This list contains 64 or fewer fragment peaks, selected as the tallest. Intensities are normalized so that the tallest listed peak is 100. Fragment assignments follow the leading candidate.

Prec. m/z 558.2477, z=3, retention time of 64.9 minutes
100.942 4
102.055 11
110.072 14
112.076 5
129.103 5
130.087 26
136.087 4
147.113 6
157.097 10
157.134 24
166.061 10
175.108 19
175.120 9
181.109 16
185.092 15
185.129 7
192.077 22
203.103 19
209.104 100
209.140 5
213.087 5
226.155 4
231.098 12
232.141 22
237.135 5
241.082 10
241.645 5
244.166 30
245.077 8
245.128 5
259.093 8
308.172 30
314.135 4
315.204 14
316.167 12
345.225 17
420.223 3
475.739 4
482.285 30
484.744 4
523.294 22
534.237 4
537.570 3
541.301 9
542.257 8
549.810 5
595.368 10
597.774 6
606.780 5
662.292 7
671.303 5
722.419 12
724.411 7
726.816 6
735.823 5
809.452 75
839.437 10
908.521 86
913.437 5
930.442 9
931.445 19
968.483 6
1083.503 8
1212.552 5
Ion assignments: [(175.120, "y1 +R"), (232.141, "y2 +G"), (345.225, "y3 +I"), (482.285, "y4 +H"), (241.645, "y4++"), (595.368, "y5 +I"), (724.411, "y6 +E"), (839.437, "y7 +D"), (420.223, "y7++"), (968.483, "y8 +E"), (484.744, "y8++"), (1083.503, "y9 +D"), (542.257, "y9++"), (1212.552, "y10 +E"), (606.780, "y10++"), (671.303, "y11++ +E"), (735.823, "y12++ +E"), (203.103, "b2 +TT"), (475.739, "y8-H2O++"), (597.774, "y10-H2O++"), (662.292, "y11-H2O++"), (726.816, "y12-H2O++"), (185.092, "b2-H2O"), (314.135, "b3-H2O"), (175.108, "a2"), (308.172, "int. HIG"), (102.055, "immonium E"), (110.072, "immonium H")]
Possible sequences:
- TTEEEDEDEIHIGR	about even
- TTEEEDEDELHIGR	about even
I/L variants: identical fragment masses.
Neutral mass: 1671.721 Da

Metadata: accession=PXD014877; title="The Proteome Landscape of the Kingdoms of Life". Sample conditions: organism: Gallus gallus; fraction: high-pH fraction 7. The protease here was trypsin. Acquired on Q Exactive with HCD.